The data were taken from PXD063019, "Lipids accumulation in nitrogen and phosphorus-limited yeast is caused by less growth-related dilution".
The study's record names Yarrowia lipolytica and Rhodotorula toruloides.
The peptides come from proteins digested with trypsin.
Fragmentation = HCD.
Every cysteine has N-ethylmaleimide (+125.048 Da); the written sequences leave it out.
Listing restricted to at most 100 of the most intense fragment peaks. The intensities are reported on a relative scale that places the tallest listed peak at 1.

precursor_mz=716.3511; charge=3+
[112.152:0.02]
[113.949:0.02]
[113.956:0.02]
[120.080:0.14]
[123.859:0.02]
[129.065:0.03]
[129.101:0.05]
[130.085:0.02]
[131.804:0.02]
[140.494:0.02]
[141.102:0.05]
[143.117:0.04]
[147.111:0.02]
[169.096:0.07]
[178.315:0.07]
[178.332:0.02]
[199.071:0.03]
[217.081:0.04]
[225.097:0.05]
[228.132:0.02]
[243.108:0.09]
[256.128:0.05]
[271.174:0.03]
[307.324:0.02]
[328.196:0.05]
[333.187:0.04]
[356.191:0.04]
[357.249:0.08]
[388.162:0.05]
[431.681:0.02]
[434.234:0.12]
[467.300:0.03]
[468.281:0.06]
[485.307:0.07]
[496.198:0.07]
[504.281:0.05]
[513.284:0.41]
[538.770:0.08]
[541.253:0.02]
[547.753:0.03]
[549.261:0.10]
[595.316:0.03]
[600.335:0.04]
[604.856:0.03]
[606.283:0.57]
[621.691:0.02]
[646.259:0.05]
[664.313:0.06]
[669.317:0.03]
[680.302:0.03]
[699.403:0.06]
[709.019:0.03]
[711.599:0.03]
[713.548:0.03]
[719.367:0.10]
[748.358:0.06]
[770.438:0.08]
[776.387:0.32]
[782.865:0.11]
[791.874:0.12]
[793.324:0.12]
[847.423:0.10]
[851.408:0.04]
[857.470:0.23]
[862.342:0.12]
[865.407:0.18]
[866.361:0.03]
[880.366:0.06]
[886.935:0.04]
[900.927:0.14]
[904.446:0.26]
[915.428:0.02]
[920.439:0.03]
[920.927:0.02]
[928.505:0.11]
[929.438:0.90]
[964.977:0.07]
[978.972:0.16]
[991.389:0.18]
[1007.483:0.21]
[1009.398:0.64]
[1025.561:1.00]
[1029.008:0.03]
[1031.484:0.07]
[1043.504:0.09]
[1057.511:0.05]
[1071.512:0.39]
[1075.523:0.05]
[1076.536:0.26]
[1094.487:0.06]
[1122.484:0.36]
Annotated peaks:
- y1 +K, 147.111
- y3 +PL, 357.249
- y4 +Q, 485.307
- y5 +D, 600.335
- y6 +V, 699.403
- y7 +A, 770.438
- y8 +S, 857.470
- y9 +A, 928.505
- y10 +P, 1025.561
- y10(2+), 513.284
- b2 +SH, 225.097
- b3 +Y, 388.162
- b7, 646.259
- b8 +F, 793.324
- b10 +SE, 1009.398
- b11 +I, 1122.484
- y1-18, 129.101
- y1-17, 130.085
- y4-18, 467.300
- y4-17, 468.281
- y10-18(2+), 504.281
- b9-18, 862.342
- b9-18(2+), 431.681
- b10-18, 991.389
- b10-18(2+), 496.198
- b14-18(2+), 680.302
- a11, 1094.487
- internal PA-28, 141.102
- internal PA, 169.096
- internal SE-18, 199.071
- internal SE, 217.081
- internal PAS, 256.128
- imm. F, 120.080
Leading candidate: SHYGGSGFSEIPASAVDQPLK
Assignment confidence: confident
Competing matches: none close
Mods: none
Elemental formula: C95H143N25O32
Explained intensity: 44%
Cleavages seen: 14 of 20
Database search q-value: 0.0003
Organism: Rhodotorula toruloides
Order taken from the database: S1-H2, G4-G7, S9-E10, P19-L20
Another precursor seems to contribute: LIADRDDRDEQPASFAGVGAGLGDTASR [z=4] - y3 333.187, y4 434.234, y5 549.261, y6 606.283, y7 719.367, y8 776.387, y9 847.423, y10 904.446